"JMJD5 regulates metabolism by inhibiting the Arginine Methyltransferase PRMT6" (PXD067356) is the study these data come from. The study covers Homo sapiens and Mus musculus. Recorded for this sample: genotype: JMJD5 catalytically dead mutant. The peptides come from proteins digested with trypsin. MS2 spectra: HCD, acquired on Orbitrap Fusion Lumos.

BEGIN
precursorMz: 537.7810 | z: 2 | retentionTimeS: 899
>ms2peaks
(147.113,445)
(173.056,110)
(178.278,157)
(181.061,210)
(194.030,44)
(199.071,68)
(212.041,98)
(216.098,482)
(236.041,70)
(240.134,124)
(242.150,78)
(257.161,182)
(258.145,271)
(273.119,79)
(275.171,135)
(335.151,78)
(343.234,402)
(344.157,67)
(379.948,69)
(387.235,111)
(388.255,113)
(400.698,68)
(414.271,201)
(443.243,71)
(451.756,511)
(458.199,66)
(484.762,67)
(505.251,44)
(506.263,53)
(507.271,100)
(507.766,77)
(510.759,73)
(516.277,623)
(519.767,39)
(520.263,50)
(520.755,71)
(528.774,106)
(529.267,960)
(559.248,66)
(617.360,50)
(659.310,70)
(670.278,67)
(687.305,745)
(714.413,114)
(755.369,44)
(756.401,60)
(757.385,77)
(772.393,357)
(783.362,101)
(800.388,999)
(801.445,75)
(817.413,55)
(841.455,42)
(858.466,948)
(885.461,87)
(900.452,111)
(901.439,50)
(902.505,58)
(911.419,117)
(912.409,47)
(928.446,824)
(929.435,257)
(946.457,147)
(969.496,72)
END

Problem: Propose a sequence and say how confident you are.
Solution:
* [+43.0058]-EERTQLQK | high

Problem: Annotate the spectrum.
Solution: y1 (147.113), b1 (173.056), internal-QL (242.150), y2-H2O (257.161), y2-NH3 (258.145), y2 (275.171), b5-H2O^2 (335.151), b5^2 (344.157), y6^2 (387.235), y3 (388.255), b6^2 (400.698), y7-NH3^2 (443.243), y7^2 (451.756), b3 (458.199), p-H2O^2 (528.774), p-NH3^2 (529.267), b4 (559.248), y5 (617.360), a5 (659.310), b5-NH3 (670.278), b5 (687.305), a6 (772.393), b6-NH3 (783.362), b6 (800.388), a7 (900.452), y7 (902.505), b7-NH3 (911.419), b7 (928.446)

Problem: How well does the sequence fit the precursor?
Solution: The computed m/z is 537.7805; the error is therefore +0.8 ppm.

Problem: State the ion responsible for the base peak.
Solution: The ion b6 gives the peak at m/z 800.388; it corresponds to the first 6 residues (EERTQL), charge 1+.

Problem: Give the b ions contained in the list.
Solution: b1, b3, b4, b5, b6 and b7.

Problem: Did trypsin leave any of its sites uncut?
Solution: Missed cleavages: 1; C-terminal to R3.